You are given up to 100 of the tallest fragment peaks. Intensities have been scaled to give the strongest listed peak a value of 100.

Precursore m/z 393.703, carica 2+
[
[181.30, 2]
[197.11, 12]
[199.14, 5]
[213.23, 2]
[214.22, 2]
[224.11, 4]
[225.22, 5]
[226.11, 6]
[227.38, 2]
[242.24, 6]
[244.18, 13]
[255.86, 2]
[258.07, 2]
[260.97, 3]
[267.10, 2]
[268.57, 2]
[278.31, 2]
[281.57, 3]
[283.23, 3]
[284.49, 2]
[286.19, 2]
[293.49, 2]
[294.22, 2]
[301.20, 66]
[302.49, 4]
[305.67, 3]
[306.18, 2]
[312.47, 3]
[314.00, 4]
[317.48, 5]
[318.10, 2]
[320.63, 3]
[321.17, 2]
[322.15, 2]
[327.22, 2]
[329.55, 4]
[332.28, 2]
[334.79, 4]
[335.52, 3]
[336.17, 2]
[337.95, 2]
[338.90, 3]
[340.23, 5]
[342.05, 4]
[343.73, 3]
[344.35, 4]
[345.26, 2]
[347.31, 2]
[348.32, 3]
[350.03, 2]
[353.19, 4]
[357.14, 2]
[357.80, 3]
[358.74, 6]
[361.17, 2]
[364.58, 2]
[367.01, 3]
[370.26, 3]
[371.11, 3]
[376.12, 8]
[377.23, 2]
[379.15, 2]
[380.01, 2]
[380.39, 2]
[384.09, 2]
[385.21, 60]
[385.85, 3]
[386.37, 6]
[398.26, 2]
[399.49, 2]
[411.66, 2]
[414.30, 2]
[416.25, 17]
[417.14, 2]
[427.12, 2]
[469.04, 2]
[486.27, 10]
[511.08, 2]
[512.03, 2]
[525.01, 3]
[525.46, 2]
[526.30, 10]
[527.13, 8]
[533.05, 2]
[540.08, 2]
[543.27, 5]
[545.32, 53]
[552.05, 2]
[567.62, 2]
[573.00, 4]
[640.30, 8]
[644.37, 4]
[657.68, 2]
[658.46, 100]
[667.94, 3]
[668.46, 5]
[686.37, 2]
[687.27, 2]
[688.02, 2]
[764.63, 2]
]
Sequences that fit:
* QGDLEPK [0.75]
Measured neutral mass: 785.391 Da
Matched peaks:
mz,ion
244.18,y_2
301.20,b_3 or y_5^2
486.27,y_4
526.30,b_5-NH3
543.27,b_5
640.30,b_6
658.46,y_6

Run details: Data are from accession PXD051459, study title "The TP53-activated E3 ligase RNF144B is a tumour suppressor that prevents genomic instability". The sample analysed here came from Mus musculus. Sample conditions: material: oncogene-expressing (E1A, HRas G12V) mouse embryonic fibroblasts; genotype: control shRNA (Renilla); medium: DMEM with 10% FBS. The sample was digested using trypsin. Fragment spectra were generated by HCD and measured on Orbitrap Eclipse. Expect fragment mass errors of up to 0.5 m/z.